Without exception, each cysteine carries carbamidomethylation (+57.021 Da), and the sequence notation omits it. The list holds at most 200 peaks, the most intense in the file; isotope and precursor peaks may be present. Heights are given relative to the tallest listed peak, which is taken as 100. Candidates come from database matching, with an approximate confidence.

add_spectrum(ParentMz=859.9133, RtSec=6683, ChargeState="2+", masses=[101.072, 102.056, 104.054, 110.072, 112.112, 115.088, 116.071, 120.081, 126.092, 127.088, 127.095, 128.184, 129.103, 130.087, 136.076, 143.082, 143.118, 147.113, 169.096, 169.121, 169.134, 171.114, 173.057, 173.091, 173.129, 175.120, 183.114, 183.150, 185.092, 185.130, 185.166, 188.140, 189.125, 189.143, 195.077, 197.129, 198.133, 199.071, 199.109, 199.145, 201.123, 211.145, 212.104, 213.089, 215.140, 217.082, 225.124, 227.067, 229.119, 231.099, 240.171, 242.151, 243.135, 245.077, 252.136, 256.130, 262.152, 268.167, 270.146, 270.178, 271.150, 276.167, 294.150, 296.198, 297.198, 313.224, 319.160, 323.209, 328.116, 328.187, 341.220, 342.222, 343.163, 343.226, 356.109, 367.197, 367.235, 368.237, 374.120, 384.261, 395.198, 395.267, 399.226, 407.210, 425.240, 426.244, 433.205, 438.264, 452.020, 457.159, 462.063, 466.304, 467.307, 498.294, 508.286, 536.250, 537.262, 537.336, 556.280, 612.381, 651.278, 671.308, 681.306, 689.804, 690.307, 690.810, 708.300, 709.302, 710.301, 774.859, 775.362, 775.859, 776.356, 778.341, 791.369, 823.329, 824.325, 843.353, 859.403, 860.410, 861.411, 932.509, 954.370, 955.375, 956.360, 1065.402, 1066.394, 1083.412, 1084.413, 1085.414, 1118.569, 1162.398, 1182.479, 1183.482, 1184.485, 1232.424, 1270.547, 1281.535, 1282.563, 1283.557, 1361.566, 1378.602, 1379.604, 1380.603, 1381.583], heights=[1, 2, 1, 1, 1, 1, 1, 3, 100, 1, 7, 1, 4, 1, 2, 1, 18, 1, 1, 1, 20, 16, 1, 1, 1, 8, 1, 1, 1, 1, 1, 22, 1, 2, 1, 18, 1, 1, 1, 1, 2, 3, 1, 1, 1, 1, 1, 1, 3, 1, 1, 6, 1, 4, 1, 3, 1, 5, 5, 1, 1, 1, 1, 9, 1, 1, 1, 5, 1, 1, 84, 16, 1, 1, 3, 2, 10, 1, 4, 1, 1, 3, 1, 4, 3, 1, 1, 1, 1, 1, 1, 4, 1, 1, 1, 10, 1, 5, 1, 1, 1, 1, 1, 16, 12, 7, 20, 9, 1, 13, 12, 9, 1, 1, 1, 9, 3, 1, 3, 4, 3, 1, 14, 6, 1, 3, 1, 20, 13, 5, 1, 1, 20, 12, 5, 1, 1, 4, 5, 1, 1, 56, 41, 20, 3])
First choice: VAK[Acetyl]PVVEMDGDEMTR
Confidence in the match: 70%
Could also be: [Acetyl]-VAKPVVEMDGDEMTR, probability 30%
Protein: Isocitrate dehydrogenase [NADP], mitochondrial (IDH2, P48735) | Location: 46-60 | Measured neutral mass: 1717.812 Da
Peak identities (best match):
126.092 immonium K(ac)-17
341.220 b3
1378.602 y12
1379.604 y12 13C
169.134 internal PV-28
1380.603 y12 13C2
1182.479 y10
708.300 y6
1083.412 y9
143.118 a2
197.129 internal PV
689.804 y12(2+)
342.222 b3 13C
171.114 b2
954.370 y8
1084.413 y9 13C
774.859 y13(2+)
1183.482 y10 13C
690.307 y12(2+) 13C
775.362 y13(2+) 13C
536.250 y4
367.235 internal K[Acetyl]PV
823.329 y7
296.198 internal PVV
709.302 y6 13C
775.859 y13(2+) 13C2
175.120 y1
127.095 immonium K(ac)-17 13C
690.810 y12(2+) 13C2
955.375 y8 13C
242.151 internal AK[Acetyl]
1184.485 y10 13C2
1085.414 y9 13C2
323.209 b3-18
537.336 b5
268.167 internal K[Acetyl]P
466.304 internal K[Acetyl]PVV
245.077 internal DE
407.210 y3
229.119 internal VE
1065.402 y9-18
425.240 internal PVVE
102.056 immonium E
201.123 internal VE-28
227.067 internal DE-18
217.082 internal DE-28
710.301 y6 13C2
776.356 y13(2+) 13C3
671.308 internal PVVEMD
240.171 internal K[Acetyl]P-28
426.244 internal PVVE 13C
173.057 internal DG
328.187 internal VVE
343.226 b3 13C2
368.237 internal K[Acetyl]PV 13C
198.133 internal PV 13C
1361.566 y12-17
556.280 internal PVVEM
313.224 a3
199.145 internal VV
276.167 y2
651.278 y5
467.307 internal K[Acetyl]PVV 13C
104.054 immonium M

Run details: The sample comes from Homo sapiens. Experimental condition: method: Q Exactive, LC-MS/MS. The protein sample was treated with trypsin for digestion. The fragments were produced by HCD.